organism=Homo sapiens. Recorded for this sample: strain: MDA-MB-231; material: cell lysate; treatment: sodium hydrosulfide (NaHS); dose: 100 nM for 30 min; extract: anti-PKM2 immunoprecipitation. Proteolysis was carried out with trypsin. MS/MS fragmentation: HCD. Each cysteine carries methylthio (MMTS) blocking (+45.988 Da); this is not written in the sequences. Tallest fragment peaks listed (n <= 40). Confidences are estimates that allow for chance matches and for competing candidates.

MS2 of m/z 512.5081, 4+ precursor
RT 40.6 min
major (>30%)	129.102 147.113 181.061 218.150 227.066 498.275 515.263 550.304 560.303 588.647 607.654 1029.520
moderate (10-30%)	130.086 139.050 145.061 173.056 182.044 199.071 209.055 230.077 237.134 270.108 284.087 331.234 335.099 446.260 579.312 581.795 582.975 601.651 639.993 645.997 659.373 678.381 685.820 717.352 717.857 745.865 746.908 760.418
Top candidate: EDGN(-nh3)GVHVVKPGDTVNDIAK, 70%
Precursor neutral mass: 2046.003 Da
Peak assignments:
129.102 → y(1)-H2O
130.086 → y(1)-NH3
145.061 → internal-DG-CO
147.113 → y(1)
173.056 → internal-DG
218.150 → y(2)
227.066 → b(2)-H2O
230.077 → internal-ND
237.134 → internal-VH
270.108 → internal-PGD
284.087 → b(3)-H2O
331.234 → y(3)
446.260 → y(4)
498.275 → y(14)+++
515.263 → y(10)++
550.304 → y(16)+++
560.303 → y(5)
579.312 → y(11)++
601.651 → y(18)+++
639.993 → y(19)+++
659.373 → y(6)
678.381 → y(13)++
685.820 → b(14)-H2O++
746.908 → y(14)++
760.418 → y(7)
1029.520 → y(10)